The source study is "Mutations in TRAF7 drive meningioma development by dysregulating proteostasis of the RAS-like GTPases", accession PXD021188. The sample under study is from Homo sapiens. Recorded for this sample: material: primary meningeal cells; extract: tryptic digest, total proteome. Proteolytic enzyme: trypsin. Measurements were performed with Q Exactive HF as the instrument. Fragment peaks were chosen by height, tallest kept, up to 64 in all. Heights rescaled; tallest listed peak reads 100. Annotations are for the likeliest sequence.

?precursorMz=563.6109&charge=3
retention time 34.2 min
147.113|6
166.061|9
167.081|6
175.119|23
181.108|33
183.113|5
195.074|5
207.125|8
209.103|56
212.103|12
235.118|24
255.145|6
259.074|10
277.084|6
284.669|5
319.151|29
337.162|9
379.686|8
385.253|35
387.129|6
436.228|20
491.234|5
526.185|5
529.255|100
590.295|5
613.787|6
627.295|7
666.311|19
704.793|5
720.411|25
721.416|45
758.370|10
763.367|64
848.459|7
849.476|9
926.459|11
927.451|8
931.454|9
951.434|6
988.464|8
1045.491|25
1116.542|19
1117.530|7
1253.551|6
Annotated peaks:
175.119 → y1
529.255 → y4
666.311 → y5
763.367 → y6
931.454 → y8
988.464 → y9
1045.491 → y10
1116.542 → y11
627.295 → y12++
209.103 → b2
337.162 → b3
436.228 → b4
758.370 → b8
379.686 → b8++
926.459 → b10
255.145 → y2-NH3
319.151 → b3-H2O
181.108 → a2
207.125 → int. PH-CO
212.103 → int. GGP
235.118 → int. PH
Proposed sequence: HAQVHAGGPAPHPC[Carbamidomethyl]PR
Confidence: firm, 99%
Alternative assignments: none
Elemental formula: C72H109N27O19S
Calculated mass: 1687.8114 Da
Matched intensity: 68%
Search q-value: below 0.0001
From protein: Zinc finger protein 579 (ZNF579, Q8NAF0)
Protein positions: 430-445
Observed mass: 1687.811 Da